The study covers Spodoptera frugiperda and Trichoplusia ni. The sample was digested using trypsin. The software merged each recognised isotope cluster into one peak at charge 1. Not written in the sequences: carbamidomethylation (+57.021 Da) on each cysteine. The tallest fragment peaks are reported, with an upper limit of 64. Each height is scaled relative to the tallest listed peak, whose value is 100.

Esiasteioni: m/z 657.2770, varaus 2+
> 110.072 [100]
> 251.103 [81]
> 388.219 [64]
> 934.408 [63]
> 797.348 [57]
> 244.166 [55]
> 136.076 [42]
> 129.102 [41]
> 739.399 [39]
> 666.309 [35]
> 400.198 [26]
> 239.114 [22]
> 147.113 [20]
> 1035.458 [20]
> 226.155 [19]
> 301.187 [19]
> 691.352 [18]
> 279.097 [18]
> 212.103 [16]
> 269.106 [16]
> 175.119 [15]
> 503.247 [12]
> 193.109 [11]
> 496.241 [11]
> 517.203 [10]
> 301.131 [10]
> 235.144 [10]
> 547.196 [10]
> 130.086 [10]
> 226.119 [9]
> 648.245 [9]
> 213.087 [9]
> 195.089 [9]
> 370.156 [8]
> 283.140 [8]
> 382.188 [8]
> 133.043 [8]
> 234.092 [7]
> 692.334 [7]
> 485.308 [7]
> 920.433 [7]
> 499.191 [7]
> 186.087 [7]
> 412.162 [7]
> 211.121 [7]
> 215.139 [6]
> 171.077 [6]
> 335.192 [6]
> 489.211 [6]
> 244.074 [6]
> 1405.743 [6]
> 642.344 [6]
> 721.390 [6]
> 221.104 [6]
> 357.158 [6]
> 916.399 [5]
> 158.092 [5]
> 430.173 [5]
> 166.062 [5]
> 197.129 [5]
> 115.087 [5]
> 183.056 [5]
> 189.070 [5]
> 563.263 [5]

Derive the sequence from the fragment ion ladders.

The 2+ precursor at m/z 657.2770 corresponds to a neutral mass of 1312.539 Da.

For the y series, read from the C-terminus and start from water plus a proton (19.018):
y1 147.113: +128.095 = K
y2 244.166: +97.053 = P
y3 301.187: +57.021 = G
y4 388.219: +87.032 = S
y5 503.247: +115.028 = D
y6 666.309: +163.062 = Y
y7 797.348: +131.039 = M
y8 934.408: +137.060 = H
y9 1035.458: +101.050 = T
Going from the last y ion to the whole peptide (MH+): 278.09 = possibly D + Y, or M + M(+15.99) (order not shown)

b ions read from the N-terminal end; the starting point is a proton (1.007):
b2 279.097: +278.090 = possibly D + Y, or F + M, or M + M(+15.99) (order not shown)
b4 517.203: +238.106 = possibly H + T (order not shown)
b5 648.245: +131.042 = M

Result: <278.090>THMYDSGPK, incomplete where a mass is shown.

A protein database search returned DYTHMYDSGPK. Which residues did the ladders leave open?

278.090: DY, 278.090 by calculation
The whole peptide comes to 1312.539 Da, against 1312.539 measured.

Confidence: 99%
Interpreted peaks: Imm-H at 110.07, a2 at 251.10, y4 at 388.22, y8 at 934.41, y7 at 797.35, y2 at 244.17, Imm-Y at 136.08, y1-H2O at 129.10, y6 at 666.31, int. TH at 239.11, y1 at 147.11, y9 at 1035.46, y2-H2O at 226.16, y3 at 301.19, b2 at 279.10, int. HM at 269.11, y5 at 503.25, b4 at 517.20, int. HMYD at 547.20, y1-NH3 at 130.09, b5 at 648.25, int. THM at 370.16, b4-H2O at 499.19, int. TH-CO at 211.12, a4 at 489.21, int. TH-H2O at 221.10, y8-H2O at 916.40